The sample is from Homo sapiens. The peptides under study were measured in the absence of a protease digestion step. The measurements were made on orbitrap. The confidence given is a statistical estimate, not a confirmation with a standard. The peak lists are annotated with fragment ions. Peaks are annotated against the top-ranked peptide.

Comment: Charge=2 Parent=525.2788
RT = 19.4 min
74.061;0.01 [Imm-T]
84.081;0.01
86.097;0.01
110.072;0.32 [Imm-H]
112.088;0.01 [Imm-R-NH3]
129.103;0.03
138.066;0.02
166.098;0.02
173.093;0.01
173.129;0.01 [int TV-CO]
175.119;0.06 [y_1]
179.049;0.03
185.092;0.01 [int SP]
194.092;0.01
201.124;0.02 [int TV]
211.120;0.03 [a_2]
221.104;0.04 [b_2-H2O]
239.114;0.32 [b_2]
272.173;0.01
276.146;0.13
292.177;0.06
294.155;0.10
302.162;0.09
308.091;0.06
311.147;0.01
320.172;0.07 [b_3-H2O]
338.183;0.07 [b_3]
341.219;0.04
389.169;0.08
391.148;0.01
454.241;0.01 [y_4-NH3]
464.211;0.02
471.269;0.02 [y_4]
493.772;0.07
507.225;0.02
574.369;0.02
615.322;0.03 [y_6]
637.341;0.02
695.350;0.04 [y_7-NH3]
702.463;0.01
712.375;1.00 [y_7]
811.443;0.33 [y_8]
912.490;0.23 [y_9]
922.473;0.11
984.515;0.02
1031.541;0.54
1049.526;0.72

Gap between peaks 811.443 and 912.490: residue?
Gap 101.047: threonine (T), residue mass 101.048.

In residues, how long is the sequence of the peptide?
The peptide has 10 residues.

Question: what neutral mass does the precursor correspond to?
Using (m/z − 1.00728) × 2, the mass is 1048.543 Da.

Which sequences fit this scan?
HTVPGSPQAR
Chance of being right: 99%

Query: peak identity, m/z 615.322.
That's y_6 at m/z 615.322, in other words the last 6 residues (GSPQAR), charge 1+.

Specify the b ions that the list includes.
b2 and b3.